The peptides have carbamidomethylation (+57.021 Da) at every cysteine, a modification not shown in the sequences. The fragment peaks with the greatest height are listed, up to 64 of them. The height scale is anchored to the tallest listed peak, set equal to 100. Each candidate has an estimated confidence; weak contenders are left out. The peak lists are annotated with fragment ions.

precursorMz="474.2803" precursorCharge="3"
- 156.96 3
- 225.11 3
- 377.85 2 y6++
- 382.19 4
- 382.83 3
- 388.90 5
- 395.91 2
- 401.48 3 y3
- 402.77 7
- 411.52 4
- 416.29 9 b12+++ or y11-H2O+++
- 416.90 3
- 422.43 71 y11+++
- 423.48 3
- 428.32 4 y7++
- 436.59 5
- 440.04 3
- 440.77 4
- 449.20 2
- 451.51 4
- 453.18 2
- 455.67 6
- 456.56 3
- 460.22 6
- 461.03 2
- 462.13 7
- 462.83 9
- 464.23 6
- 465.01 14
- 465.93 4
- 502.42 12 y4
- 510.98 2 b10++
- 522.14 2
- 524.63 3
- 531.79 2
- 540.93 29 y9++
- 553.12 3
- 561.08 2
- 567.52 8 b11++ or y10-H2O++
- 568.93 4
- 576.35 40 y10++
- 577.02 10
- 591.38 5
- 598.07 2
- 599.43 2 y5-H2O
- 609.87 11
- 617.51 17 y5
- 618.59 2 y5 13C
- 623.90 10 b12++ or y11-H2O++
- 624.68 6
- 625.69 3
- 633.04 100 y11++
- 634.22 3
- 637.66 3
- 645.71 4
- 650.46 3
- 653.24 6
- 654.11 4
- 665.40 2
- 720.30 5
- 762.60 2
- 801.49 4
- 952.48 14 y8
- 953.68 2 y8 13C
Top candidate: GVLAKPTHDTIIR
How sure: confident, 99%
Modifications: none; Monoisotopic mass: 1419.8198 Da; Explained intensity: 62%; Bonds covered: 9 of 12; Order taken from the database: G1-V2, I11-R13

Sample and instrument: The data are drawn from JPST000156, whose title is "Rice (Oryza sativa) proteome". Species sampled: Oryza sativa. Conditions of this sample: material: undifferentiated cultured cells; extract: tryptic digest. enzyme=trypsin. Spectra were acquired on LTQ Orbitrap. MS2 resolution: low (0.5 m/z tolerance).